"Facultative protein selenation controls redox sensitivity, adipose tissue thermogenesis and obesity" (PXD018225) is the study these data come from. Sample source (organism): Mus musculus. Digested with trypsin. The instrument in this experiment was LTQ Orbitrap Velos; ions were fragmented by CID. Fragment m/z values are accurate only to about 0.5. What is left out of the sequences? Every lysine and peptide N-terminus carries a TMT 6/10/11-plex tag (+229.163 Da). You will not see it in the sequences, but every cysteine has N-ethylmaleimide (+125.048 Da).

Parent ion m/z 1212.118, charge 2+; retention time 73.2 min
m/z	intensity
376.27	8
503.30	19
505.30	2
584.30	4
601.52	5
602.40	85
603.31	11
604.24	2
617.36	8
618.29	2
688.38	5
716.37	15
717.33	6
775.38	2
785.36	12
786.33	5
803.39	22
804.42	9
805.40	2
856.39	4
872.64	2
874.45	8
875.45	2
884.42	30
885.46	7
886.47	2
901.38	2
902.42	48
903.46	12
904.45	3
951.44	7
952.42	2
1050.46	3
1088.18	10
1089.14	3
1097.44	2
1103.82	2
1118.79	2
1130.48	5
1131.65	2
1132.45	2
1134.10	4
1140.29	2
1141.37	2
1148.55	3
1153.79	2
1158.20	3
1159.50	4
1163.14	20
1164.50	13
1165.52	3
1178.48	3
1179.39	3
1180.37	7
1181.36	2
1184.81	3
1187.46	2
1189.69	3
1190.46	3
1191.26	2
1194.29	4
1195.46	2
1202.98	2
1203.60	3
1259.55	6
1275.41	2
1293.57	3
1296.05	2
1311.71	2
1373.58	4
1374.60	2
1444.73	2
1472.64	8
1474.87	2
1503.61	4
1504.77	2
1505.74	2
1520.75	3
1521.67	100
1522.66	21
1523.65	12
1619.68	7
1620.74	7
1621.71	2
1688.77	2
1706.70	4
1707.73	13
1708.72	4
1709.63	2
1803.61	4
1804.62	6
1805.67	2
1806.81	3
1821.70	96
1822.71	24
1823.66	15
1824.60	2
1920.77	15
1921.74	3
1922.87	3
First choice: ASDNVSVPMENVFSDPEK
Probability correct: 99%
Alternative assignments: none
Precursor neutral mass: 2422.221 Da
Order not fixed by the main ion series: A1-D3, P8-M9
Explained peaks: y1 376.27 | b3 503.30 | y2 505.30 | y3-H2O 584.30 | y3 602.40 | y3 M+1 603.31 | b4 617.36 | b4 M+1 618.29 | a5 688.38 | b5 716.37 | b6-H2O 785.36 | b6 803.39 | a7 874.45 | b7-H2O 884.42 | b7 902.42 | b7 M+1 903.46 | y6 951.44 | y6 M+1 952.42 | y7 1050.46 | b9 1130.48 | b9 M+1 1131.65 | y8 1164.50 | y8 M+1 1165.52 | b10 1259.55 | y9 1293.57 | b11 1373.58 | b11 M+1 1374.60 | b12 1472.64 | y11-H2O 1503.61 | y11 1521.67 | y11 M+1 1522.66 | b13 1619.68 | b14-H2O 1688.77 | b14 1706.70 | y13 1707.73 | y13 M+1 1708.72 | y14 1806.81 | b15 1821.70 | b15 M+1 1822.71 | y15 1920.77 | y15 M+1 1921.74